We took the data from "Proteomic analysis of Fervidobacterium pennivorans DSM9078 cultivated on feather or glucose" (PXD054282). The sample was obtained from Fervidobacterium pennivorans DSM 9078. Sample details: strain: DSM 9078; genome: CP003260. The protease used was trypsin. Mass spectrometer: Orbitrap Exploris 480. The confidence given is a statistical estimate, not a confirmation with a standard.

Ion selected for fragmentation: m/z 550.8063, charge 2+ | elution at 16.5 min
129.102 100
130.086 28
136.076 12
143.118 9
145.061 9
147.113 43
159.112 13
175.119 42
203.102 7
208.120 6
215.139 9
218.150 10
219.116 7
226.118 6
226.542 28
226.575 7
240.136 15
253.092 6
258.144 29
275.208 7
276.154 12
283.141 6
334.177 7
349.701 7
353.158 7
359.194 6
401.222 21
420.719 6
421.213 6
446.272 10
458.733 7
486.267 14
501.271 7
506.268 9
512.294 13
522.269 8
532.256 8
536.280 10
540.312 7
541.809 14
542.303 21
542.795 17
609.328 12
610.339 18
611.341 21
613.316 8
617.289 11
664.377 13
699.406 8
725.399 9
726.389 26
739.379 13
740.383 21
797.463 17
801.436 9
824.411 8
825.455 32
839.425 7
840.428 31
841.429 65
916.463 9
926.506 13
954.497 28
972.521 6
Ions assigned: 147.113 y1 +K, 276.154 y2 +E, 501.271 y8^2+, 726.389 b6, 825.455 b7 +V, 954.497 b8 +E, 129.102 y1-H2O, 130.086 y1-NH3, 258.144 y2-H2O, 797.463 a7, 926.506 a8
Sequence: VNNRELVEK
Match confidence: 99%
Formula: C46H81N15O16 | Calculated monoisotopic mass: 1099.5986 Da | Matched intensity: 34% | Cleavages seen: 4 of 8 | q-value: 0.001 | Taxon: Fervidobacterium pennivorans | Order taken from the database: N2-L6